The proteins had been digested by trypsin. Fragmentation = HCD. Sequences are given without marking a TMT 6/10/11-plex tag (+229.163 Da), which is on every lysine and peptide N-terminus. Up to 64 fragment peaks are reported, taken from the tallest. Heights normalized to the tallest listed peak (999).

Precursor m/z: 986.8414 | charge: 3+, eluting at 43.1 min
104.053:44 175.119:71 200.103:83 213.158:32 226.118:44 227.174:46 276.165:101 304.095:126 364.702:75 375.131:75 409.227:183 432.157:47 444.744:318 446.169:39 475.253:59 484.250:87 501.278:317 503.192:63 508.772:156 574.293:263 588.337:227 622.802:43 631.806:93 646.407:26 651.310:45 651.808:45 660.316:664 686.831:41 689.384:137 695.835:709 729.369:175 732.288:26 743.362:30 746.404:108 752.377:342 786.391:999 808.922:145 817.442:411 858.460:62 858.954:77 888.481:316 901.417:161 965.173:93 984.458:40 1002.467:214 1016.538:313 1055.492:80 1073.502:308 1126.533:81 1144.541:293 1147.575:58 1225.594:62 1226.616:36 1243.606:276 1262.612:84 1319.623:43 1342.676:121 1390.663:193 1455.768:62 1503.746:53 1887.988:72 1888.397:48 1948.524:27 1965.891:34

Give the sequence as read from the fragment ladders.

The precursor at m/z 986.8414, charge 3+, has a neutral mass of 2957.502 Da.

The y series goes from the C-terminus, and its starting value is water plus a proton (19.018):
y1 175.119: +156.101 = R
y2 276.165: +101.046 = T
y4 501.278: +225.113 = tentatively P + Q, order unknown
y6 729.369: +228.091 = tentatively M + P, or N + N, order unknown
y7 786.391: +57.022 = G
y8 901.417: +115.026 = D
y9 1002.467: +101.050 = T
y10 1073.502: +71.035 = A
y11 1144.541: +71.039 = A
y12 1243.606: +99.065 = V
y13 1342.676: +99.070 = V
y14 1455.768: +113.092 = L/I
Final y -> MH+: 1502.74 = an open gap

b-ion series, N-terminus onward, starting at 1.007 (a proton):
b2 475.253: +474.246 = tentatively M + N, after taking off the terminal +229.16, order unknown
b3 588.337: +113.084 = L/I
b4 689.384: +101.047 = T
b5 746.404: +57.020 = G
b6 817.442: +71.038 = A
b7 888.481: +71.039 = A
b8 1016.538: +128.057 = Q
b9 1147.575: +131.037 = M
b10 1262.612: +115.037 = D
b11 1319.623: +57.011 = G
b12 1390.663: +71.040 = A
b13 1503.746: +113.083 = L/I

That gives [gap 474.246]LTGAAQMDGALLVVAATDG[gap 228.091][gap 225.113]TR; these steps do not settle the rest. I and L are not distinguished.

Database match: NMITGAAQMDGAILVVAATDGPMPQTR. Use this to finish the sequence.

(tmt)-NM accounts for the 474.246 gap (calc. 474.246).
PM accounts for the 228.091 gap (calc. 228.093).
PQ accounts for the 225.113 gap (calc. 225.111).
Total: 2957.498 Da calculated, 2957.502 Da from the precursor.

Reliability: 99%
Peak annotations: 104.05: imm M | 175.12: y1+ | 200.10: AQ internal | 213.16: LV internal | 226.12: PQ internal | 227.17: IL internal | 276.17: y2+ | 304.10: MDG internal | 375.13: QMD internal | 432.16: QMDG internal | 446.17: AQMD internal | 475.25: b2+ | 484.25: y4-NH3+ | 501.28: y4+ | 588.34: b3+ | 689.38: b4+ | 729.37: y6+ | 746.40: b5+ | 786.39: y7+ | 817.44: b6+ | 888.48: b7+ | 901.42: y8+ | 984.46: y9-H2O+ | 1002.47: y9+ | 1016.54: b8+ | 1055.49: y10-H2O+ | 1073.50: y10+ | 1126.53: y11-H2O+ | 1144.54: y11+ | 1147.58: b9+ | 1225.59: y12-H2O+ | 1243.61: y12+ | 1262.61: b10+ | 1319.62: b11+ | 1342.68: y13+ | 1390.66: b12+ | 1455.77: y14+ | 1503.75: b13+